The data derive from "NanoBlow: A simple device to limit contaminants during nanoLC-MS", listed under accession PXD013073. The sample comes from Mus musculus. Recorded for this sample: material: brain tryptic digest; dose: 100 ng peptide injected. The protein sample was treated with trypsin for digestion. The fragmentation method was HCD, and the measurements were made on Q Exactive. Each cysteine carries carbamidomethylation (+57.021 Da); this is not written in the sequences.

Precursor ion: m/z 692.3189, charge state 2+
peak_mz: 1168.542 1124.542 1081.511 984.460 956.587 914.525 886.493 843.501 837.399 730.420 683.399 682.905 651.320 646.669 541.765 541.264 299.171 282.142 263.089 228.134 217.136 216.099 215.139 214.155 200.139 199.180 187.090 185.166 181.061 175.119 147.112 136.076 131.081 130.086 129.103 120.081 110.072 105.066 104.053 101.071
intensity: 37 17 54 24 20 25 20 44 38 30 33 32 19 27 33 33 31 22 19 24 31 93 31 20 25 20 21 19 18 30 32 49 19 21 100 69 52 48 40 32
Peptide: SQSPFWQNFSR - probable, 90%
Modified residues: none
Formula: C63H86N18O18
Calculated monoisotopic mass: 1382.6367 Da
Bond coverage: 6 of 10
Protein: Rho guanine nucleotide exchange factor 9 (Arhgef9, Q3UTH8)
Organism: Mus musculus
Order not fixed by the main ion series: S1-Q2, Q7-S10
What each peak is: y1 175.119 | y5 651.320 | y6 837.399 | y7 984.460 | y8 1081.511 | y8^2+ 541.264 | y9 1168.542 | b2 216.099 | immonium Q 101.071 | immonium F 120.081 | y8^2+ isotope 541.765
Apparently also in the isolation window: QAVQILQQVTVR, charge 2, m/z 691.91; its peaks: b3 299.171 | y6 730.420 | y7 843.501 | y8 956.587